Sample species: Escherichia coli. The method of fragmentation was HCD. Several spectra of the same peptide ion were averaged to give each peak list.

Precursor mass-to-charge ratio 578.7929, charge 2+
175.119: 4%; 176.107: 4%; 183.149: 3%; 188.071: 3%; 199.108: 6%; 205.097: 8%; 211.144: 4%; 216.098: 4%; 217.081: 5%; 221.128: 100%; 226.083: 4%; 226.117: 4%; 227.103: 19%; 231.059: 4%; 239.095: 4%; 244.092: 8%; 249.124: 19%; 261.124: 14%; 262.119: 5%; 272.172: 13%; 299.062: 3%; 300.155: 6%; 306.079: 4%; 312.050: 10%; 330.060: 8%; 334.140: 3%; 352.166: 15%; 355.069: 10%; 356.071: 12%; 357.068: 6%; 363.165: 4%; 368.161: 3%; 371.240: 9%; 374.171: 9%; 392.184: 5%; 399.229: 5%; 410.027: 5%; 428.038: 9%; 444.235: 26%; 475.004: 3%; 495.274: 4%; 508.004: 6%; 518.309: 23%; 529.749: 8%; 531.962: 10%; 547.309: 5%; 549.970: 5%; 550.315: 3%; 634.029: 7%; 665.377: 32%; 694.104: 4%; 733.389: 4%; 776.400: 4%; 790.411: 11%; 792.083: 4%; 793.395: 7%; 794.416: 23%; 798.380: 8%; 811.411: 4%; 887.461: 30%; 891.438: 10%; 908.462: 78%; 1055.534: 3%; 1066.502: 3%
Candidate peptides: {"TFNEFFVRP": "very strong"}
Modifications: none
Formula: C56H77N13O14
Calculated mass: 1155.5713 Da
Share of listed intensity explained: 49%
Source protein: Phosphatidylserine decarboxylase proenzyme (psd, P0A8K1)
Protein positions: 62-70
Species: Escherichia coli
Marked peaks: y2 at 272.17; y3 at 371.24; y4 at 518.31; y5 at 665.38; y6 at 794.42; y7 at 908.46; y8 at 1055.53; b2 at 249.12; b3 at 363.17; y7-NH3 at 891.44; a2 at 221.13; internal-NE-CO at 216.10; internal-NE-H2O at 226.08; internal-NE at 244.09; internal-FN at 262.12; internal-FFVR at 550.32